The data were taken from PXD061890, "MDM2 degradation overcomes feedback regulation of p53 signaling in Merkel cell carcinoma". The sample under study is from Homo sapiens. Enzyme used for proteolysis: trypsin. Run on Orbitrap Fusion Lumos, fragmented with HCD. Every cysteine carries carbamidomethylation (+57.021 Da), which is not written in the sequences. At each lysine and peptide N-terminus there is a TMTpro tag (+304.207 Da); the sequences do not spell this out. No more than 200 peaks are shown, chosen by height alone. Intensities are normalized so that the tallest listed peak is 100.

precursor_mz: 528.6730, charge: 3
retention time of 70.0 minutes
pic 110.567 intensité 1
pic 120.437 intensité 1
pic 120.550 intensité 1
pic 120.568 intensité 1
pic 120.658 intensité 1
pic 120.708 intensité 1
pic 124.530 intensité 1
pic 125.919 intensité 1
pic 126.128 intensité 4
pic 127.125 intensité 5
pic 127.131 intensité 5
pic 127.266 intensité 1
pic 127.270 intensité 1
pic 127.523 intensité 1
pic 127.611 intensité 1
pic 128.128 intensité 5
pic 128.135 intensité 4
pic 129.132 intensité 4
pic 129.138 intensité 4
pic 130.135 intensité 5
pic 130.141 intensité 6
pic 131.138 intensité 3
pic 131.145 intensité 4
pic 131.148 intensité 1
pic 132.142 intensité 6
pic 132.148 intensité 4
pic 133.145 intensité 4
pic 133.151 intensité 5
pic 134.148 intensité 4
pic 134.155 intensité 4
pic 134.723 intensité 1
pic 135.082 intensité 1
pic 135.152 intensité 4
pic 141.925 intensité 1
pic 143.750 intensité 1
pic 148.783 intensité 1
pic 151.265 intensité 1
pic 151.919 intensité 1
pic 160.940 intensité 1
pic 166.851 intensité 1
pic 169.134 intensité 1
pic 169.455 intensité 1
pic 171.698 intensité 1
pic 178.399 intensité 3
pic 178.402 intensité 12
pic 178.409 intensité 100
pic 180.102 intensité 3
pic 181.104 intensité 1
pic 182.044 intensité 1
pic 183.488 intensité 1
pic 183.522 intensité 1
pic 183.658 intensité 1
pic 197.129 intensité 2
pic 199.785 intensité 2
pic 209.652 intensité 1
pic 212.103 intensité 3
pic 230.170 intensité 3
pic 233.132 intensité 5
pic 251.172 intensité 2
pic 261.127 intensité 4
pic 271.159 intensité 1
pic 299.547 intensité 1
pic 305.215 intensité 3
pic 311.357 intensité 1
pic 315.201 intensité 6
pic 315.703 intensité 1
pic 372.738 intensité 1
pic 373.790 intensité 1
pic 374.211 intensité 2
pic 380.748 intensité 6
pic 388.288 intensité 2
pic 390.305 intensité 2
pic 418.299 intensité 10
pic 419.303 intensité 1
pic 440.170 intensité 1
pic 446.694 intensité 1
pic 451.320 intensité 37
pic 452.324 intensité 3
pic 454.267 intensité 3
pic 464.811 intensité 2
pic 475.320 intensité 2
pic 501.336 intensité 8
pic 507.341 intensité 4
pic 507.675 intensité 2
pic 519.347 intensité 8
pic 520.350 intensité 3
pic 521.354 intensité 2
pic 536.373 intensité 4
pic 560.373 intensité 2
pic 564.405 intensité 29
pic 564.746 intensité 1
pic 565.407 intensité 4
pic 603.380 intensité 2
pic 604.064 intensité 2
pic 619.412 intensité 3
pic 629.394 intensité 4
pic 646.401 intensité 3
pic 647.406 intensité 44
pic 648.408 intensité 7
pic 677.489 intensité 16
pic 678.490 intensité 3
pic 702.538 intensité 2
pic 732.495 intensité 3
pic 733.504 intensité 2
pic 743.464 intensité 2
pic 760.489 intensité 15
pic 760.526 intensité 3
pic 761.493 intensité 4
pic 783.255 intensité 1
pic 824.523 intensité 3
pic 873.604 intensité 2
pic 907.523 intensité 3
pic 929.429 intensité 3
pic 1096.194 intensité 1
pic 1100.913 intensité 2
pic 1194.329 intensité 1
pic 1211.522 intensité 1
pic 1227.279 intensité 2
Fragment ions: 451.320 y(1) +K; 564.405 y(2) +L; 677.489 y(3) +L; 824.523 y(4) +M(ox); 418.299 b(1) +L; 519.347 b(2) +T; 647.406 b(3) +Q; 760.489 b(4) +I; 907.523 b(5) +M(ox); 760.526 y(4)-CH4SO; 873.604 y(5)-CH4SO; 501.336 b(2)-H2O; 629.394 b(3)-H2O; 743.464 b(4)-NH3; 390.305 a(1); 619.412 a(3); 732.495 a(4); 507.341 precursor-CH4SO^3+; 233.132 internal IM(ox)-CO; 261.127 internal IM(ox); 374.211 internal IM(ox)L; 305.215 cleaved tag; 126.128 tag reporter; 127.125 tag reporter; 127.131 tag reporter; 128.128 tag reporter; 128.135 tag reporter; 129.132 tag reporter; 129.138 tag reporter; 130.135 tag reporter; 130.141 tag reporter; 131.138 tag reporter; 131.145 tag reporter; 131.148 tag reporter; 132.142 tag reporter; 132.148 tag reporter; 133.145 tag reporter; 133.151 tag reporter; 134.148 tag reporter; 134.155 tag reporter; 135.152 tag reporter; 419.303 b(1) isotope; 452.324 y(1) isotope; 507.675 precursor-CH4SO^3+ isotope; 520.350 b(2) isotope; 521.354 b(2) 2nd isotope; 565.407 y(2) isotope; 648.408 b(3) isotope; 678.490 y(3) isotope; 733.504 a(4) isotope; 761.493 b(4) isotope
Hits:
#1 LTQIM(ox)LLK, probability 80%
#2 LTQLM(ox)IIK, probability 20%
Mass alone cannot separate the I and L versions.